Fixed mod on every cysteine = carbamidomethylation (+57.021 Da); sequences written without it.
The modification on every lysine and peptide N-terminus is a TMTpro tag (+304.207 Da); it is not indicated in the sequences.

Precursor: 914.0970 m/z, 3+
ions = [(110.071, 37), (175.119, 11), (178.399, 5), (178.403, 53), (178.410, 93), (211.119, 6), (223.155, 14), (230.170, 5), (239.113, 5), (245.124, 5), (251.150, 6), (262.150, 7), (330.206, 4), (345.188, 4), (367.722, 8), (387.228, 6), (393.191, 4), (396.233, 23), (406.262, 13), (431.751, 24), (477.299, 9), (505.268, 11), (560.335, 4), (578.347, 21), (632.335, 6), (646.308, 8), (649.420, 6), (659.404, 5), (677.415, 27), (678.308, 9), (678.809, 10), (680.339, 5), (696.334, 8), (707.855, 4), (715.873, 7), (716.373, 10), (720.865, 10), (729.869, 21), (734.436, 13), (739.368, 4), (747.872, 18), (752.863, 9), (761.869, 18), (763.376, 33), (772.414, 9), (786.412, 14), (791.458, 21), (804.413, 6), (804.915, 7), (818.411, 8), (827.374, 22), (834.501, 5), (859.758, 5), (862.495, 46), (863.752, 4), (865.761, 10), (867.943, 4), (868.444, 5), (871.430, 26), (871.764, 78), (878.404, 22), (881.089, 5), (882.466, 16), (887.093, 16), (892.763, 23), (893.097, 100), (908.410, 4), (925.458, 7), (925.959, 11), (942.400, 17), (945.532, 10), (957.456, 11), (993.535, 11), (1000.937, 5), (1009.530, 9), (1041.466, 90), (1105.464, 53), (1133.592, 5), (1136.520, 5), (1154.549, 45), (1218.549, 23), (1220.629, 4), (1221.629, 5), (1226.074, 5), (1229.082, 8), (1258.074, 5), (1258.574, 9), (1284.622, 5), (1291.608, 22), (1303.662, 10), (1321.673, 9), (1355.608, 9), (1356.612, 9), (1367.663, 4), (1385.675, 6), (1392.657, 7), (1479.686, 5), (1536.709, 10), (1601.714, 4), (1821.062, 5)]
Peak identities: y1 at 175.119, y2 at 262.150, y3 at 393.191, y6 at 680.339, y7 at 827.374, y8 at 942.400, y9 at 1105.464, y10 at 1218.549, y11 at 1355.608, y11^2+ at 678.308, b1 at 406.262, b2 at 477.299, b3 at 578.347, b4 at 677.415, b5 at 734.436, b6 at 791.458, b7 at 862.495, b8 at 1009.530, b11 at 1284.622, b12 at 1385.675, b13^2+ at 761.869, b14^2+ at 818.411, b16^2+ at 957.456, y2-NH3 at 245.124, y7-CH4SO at 763.376, y8-CH4SO at 878.404, y9-CH4SO at 1041.466, y10-CH4SO at 1154.549, y11-CH4SO at 1291.608, y11-CH4SO^2+ at 646.308, y12-CH4SO at 1392.657, y13-CH4SO at 1479.686, y14-CH4SO at 1536.709, b3-H2O at 560.335, b4-H2O at 659.404, b8-CH4SO at 945.532, b10-CH4SO at 1133.592, b11-CH4SO at 1220.629, b12-CH4SO at 1321.673, b12-H2O at 1367.663, b13-H2O^2+ at 752.863, a4 at 649.420, a7 at 834.501, p-CH4SO^3+ at 892.763, imm(H) at 110.071, y11^2+ M+1 at 678.809, b11-CH4SO M+1 at 1221.629, y11 M+1 at 1356.612
Proposed peptides:
1) TATVGGAM[+15.9949]MGSTHIYDM[+15.9949]STVMSR | 75%
2) TATVGGAMM[+15.9949]GSTHIYDM[+15.9949]STVMSR | 10%
3) TATVGGAM[+15.9949]MGSTHIYDMSTVM[+15.9949]SR | 5%
Protein match: Splicing factor 3B subunit 2 (SF3B2, Q13435)
Protein's organism: Homo sapiens

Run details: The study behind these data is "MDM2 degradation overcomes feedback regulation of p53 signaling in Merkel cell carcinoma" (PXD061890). This one is from Homo sapiens. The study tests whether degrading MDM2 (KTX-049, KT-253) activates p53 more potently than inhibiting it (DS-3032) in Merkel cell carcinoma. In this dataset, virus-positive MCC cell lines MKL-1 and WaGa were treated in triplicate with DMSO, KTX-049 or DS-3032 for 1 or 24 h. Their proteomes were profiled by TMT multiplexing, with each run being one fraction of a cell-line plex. The proteins had been digested by trypsin. Measured on Orbitrap Fusion Lumos (HCD).